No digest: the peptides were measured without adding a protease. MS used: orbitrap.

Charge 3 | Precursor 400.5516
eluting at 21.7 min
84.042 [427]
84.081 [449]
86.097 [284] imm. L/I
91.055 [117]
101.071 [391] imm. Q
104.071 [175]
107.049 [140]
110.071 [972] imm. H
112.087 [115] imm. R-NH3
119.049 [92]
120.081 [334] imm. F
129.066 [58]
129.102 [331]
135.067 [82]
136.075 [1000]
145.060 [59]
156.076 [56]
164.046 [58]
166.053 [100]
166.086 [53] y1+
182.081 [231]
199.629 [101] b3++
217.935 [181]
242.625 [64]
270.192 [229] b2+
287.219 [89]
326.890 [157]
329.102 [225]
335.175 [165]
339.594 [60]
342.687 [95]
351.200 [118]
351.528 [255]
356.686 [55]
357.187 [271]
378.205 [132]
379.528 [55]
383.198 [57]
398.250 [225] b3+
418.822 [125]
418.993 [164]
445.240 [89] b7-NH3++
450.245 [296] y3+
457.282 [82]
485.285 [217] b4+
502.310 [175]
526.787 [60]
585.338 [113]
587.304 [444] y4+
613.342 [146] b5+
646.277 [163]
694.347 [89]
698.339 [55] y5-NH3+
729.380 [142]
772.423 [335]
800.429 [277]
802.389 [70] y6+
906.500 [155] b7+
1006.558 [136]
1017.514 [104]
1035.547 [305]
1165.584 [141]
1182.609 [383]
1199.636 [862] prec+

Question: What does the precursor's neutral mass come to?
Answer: 1198.633 Da [(m/z − 1.00728) × 3].

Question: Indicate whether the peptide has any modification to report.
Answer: No, none to report.

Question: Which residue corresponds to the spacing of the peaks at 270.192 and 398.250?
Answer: The step is 128.058; glutamine (Q) has residue mass 128.059 and matches it.

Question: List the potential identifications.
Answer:
1) RLQSQHRQF, 99%

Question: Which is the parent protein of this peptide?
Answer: Mitotic checkpoint serine/threonine-protein kinase BUB1 beta (BUB1B, O60566), residues 188 to 196.

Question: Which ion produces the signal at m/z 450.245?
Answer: Assignment for m/z 450.245: y3+, i.e. the last 3 residues (RQF), charge 1+.

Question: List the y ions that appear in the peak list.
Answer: y1, y3, y4 and y6.

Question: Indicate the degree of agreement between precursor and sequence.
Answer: The theoretical m/z is 400.5513, which gives an error of +0.9 ppm.